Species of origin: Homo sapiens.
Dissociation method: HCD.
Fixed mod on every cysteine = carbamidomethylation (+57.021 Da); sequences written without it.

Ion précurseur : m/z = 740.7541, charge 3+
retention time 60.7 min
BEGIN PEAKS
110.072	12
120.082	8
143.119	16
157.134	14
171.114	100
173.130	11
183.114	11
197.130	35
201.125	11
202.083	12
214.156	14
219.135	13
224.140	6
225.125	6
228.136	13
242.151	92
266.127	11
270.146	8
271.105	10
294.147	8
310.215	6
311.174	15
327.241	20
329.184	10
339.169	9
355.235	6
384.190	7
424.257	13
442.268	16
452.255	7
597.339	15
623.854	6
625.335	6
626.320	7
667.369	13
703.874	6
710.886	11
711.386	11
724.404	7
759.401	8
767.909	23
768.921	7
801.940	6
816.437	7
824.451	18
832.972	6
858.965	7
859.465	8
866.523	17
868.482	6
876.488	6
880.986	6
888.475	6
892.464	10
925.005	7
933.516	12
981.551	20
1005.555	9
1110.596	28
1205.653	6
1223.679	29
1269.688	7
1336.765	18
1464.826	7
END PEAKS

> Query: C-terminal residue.
L/I (leucine or isoleucine).

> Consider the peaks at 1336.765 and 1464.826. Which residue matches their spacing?
The spacing comes out at 128.061. That corresponds to glutamine (Q), residue mass 128.059.

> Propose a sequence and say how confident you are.
LGALNSSLQLLEDRLHQLSL
How sure: 99%

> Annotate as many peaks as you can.
y2 +SL = 219.135, y5 +HQL = 597.339, y7 +RL = 866.523, y8 +D = 981.551, y9 +E = 1110.596, y10 +L = 1223.679, y11 +L = 1336.765, y12 +Q = 1464.826, y14^2+ +SL = 832.972, y15^2+ +S = 876.488, y16^2+ +N = 933.516, b2 +LG = 171.114, b3 +A = 242.151, b4 +L = 355.235, b16^2+ = 880.986, y2-18 = 201.125, y4-18 = 442.268, y12-17^2+ = 724.404, y16-17^2+ = 925.005, b3-18 = 224.140, b5-17 = 452.255, b7-18 = 625.335, b7-17 = 626.320, a2 = 143.119, a3 = 214.156, a4 = 327.241, internal NS = 202.083, internal LN = 228.136, internal HQ = 266.127, internal SLQ-18 = 311.174, internal SLQ = 329.184, immonium H = 110.072

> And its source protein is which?
EMILIN-1 (EMILIN1, Q9Y6C2), residues 790 to 809.